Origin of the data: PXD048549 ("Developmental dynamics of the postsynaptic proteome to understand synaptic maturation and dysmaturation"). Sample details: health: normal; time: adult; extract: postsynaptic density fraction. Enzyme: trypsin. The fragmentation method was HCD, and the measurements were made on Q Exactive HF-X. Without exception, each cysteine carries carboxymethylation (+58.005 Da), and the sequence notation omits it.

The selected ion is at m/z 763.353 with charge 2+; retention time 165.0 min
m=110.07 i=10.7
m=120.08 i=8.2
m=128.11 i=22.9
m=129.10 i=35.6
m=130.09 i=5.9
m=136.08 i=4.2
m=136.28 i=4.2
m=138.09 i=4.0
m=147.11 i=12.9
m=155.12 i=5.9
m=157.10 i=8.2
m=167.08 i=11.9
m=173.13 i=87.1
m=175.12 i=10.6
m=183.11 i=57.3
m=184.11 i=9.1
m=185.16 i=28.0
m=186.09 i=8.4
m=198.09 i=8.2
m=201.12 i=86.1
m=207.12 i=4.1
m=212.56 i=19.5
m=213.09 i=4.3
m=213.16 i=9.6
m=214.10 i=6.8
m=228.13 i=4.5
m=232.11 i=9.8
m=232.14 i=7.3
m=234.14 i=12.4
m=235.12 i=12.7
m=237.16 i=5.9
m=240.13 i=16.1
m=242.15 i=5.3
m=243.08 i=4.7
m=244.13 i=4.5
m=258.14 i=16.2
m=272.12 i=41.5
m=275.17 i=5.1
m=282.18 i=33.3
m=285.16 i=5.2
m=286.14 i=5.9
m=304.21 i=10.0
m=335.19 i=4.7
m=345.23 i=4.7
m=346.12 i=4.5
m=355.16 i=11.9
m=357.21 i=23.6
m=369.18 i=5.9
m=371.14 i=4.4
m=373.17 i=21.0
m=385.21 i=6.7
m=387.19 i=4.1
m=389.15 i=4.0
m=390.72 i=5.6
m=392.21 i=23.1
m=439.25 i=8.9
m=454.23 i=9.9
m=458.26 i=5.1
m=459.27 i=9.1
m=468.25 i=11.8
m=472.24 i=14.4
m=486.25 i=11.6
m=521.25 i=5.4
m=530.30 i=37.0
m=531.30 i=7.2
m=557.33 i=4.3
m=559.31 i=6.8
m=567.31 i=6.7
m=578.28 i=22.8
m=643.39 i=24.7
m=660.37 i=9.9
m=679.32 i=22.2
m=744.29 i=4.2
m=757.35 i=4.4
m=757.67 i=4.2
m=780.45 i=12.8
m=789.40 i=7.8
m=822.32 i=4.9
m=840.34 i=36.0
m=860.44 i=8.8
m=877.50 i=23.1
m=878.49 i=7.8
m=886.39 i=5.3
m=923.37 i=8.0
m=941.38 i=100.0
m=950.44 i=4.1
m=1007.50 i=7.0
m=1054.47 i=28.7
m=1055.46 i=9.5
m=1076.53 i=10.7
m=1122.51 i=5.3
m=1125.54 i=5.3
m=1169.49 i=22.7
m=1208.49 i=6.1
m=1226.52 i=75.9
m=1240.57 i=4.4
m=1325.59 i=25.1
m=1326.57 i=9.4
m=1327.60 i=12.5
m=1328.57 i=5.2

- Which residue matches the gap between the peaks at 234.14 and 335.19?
  The peaks are 101.05 apart, matching threonine (T) with residue mass 101.05.

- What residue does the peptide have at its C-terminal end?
  Residue: lysine (K).

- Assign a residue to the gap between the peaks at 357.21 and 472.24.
  Here the gap is 115.03, a match for aspartate (D) with its residue mass of 115.03.

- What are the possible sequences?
  VTVGDITCTGEGTSK
Assignment confidence: very high, 99%

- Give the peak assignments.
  {"941.38": "y9", "173.13": "a2", "201.12": "b2", "1226.52": "y12", "183.11": "b2-H2O", "272.12": "internal-VGD", "840.34": "y8", "129.10": "y1-H2O", "282.18": "b3-H2O", "1054.47": "y10", "1325.59": "y13", "357.21": "b4", "392.21": "y4", "578.28": "y6", "1169.49": "y11", "679.32": "y7", "373.17": "internal-TVGD", "258.14": "internal-TVG", "240.13": "internal-TVG-H2O", "472.24": "b5", "147.11": "y1", "234.14": "y2", "454.23": "b5-H2O", "157.10": "internal-VG", "923.37": "y9-H2O", "567.31": "b6-H2O", "385.21": "internal-VGDI", "286.14": "internal-GDI", "130.09": "y1-NH3", "521.25": "y5", "822.32": "y8-H2O", "335.19": "y3", "387.19": "internal-GDIT"}